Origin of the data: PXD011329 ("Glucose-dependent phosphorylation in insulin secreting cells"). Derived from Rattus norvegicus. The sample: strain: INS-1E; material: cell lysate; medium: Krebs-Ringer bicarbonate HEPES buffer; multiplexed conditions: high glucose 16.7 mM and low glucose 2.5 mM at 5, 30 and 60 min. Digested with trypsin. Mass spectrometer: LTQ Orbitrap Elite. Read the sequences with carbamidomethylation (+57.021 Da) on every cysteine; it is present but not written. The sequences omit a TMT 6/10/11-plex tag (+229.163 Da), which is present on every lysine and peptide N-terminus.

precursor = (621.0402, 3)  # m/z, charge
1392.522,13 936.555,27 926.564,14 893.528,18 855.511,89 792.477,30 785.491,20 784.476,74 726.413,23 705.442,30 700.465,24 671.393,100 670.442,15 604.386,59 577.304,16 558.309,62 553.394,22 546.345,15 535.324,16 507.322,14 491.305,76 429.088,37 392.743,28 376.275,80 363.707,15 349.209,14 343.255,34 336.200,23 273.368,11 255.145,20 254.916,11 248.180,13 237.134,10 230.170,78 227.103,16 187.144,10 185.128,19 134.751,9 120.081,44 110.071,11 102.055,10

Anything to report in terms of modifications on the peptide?
Negative.

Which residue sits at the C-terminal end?
K, lysine.

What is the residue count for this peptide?
Length: 13 residues.

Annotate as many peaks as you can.
m/z 102.055: imm E
m/z 185.128: int. AI
m/z 230.170: intact tag
m/z 376.275: y1
m/z 491.305: y2
m/z 558.309: b3
m/z 604.386: y3
m/z 671.393: b4
m/z 705.442: y4
m/z 784.476: b5
m/z 792.477: y5
m/z 855.511: b6
m/z 893.528: y6

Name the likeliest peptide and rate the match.
EQAILALTSTLDK - 99%

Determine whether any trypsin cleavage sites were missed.
It has none.

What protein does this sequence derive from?
Protein OS-9 (Os9, Q5RKH6), residues 486 to 498; number of other genes with the same peptide: 1.

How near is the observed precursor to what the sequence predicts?
m/z calculated: 621.0397. Resulting error: +0.7 ppm.